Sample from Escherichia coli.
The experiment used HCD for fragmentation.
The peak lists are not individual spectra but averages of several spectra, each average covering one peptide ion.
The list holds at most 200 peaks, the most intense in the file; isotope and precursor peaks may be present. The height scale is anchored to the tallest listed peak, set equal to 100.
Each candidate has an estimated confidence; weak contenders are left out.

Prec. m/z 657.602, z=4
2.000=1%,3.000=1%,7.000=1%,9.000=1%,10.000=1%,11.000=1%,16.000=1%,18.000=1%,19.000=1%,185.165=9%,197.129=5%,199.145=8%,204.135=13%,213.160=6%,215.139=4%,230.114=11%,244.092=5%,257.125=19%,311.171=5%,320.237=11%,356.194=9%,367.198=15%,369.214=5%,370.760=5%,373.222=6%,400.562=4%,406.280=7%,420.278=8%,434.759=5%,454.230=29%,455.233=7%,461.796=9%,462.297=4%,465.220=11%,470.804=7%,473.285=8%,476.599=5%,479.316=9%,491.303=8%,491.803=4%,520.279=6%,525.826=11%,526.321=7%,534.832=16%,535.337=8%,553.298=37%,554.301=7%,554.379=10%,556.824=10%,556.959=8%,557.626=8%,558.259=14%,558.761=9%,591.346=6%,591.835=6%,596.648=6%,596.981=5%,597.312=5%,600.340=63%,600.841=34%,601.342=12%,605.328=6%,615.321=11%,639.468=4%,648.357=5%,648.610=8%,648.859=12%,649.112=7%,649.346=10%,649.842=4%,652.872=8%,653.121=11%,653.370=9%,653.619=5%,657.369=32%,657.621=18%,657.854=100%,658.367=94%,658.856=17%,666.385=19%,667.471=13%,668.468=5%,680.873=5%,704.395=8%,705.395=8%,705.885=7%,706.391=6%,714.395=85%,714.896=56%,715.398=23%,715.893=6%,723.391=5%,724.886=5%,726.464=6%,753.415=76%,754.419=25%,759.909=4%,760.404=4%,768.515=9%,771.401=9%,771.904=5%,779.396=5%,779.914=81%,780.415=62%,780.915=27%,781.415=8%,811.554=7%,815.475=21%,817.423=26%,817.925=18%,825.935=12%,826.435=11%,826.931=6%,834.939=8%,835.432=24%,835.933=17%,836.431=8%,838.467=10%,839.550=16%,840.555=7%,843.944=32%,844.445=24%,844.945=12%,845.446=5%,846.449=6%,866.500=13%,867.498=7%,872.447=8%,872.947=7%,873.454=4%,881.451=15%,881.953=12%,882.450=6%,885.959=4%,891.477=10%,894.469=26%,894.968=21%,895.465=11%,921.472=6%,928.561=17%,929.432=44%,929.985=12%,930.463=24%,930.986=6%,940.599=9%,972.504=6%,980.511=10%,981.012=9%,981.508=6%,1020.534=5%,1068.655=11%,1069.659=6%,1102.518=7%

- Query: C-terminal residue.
  K, that is, lysine.

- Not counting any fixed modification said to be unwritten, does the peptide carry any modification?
  No, none.

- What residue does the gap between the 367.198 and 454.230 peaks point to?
  Gap of 87.032 observed, consistent with residue mass 87.032 for serine (S).

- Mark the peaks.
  {"204.135": "y2 +GK", "367.198": "y3 +Y", "454.230": "y4 +S", "553.298": "y5 +V", "666.385": "y6 +I", "753.415": "y7 +S", "866.500": "y8 +I", "257.125": "b3 +ANA", "356.194": "b4 +V", "891.477": "b8", "680.873": "b13 2+", "759.909": "b15 2+ +SA", "817.423": "b16 2+ +D", "881.451": "b17 2+ +Q", "872.447": "b17-H2O 2+", "972.504": "b19-H2O 2+", "455.233": "y4 13C", "554.301": "y5 13C", "754.419": "y7 13C", "760.404": "b15 2+ 13C", "817.925": "b16 2+ 13C", "867.498": "y8 13C", "872.947": "b17-H2O 2+ 13C", "873.454": "b17-H2O 2+ 13C2", "881.953": "b17 2+ 13C", "882.450": "b17 2+ 13C2"}

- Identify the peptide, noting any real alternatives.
  ANAVKMYLQGKGVSADQISIVSYGK
Assignment confidence: 99%

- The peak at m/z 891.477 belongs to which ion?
  The peak at m/z 891.477 is assigned to b8, which represents the first 8 residues (ANAVKMYL), charge 1+.